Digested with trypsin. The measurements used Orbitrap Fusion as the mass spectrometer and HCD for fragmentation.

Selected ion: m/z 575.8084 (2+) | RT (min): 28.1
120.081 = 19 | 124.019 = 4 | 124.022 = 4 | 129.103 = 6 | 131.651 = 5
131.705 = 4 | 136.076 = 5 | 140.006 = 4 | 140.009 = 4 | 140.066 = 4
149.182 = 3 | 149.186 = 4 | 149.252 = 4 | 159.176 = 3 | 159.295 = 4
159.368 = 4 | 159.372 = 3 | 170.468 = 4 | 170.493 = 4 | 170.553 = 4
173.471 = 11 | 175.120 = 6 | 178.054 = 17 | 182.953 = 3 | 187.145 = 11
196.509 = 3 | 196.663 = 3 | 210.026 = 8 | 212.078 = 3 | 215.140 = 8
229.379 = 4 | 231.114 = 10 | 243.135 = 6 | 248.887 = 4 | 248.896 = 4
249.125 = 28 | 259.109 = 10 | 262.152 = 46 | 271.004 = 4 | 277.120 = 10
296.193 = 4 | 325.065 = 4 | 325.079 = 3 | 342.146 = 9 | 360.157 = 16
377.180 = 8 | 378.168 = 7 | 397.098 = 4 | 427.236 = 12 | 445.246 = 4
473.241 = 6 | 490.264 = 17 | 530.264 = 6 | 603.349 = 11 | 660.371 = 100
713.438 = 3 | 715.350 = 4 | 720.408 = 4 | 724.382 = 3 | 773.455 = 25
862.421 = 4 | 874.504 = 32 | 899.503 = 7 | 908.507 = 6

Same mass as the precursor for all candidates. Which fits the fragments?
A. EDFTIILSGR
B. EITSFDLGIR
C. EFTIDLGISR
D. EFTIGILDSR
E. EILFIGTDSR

It is D, EFTIGILDSR.

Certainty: 0.99
Identified fragments: imm(F) (120.081); y1 (175.120); int(TI-CO) (187.145); int(TI) (215.140); a2 (249.125); b2-H2O (259.109); y2 (262.152); b2 (277.120); b3-H2O (360.157); y3 (377.180); b3 (378.168); b4-H2O (473.241); y4 (490.264); b5-H2O (530.264); y5 (603.349); y6 (660.371); y7 (773.455); y8 (874.504)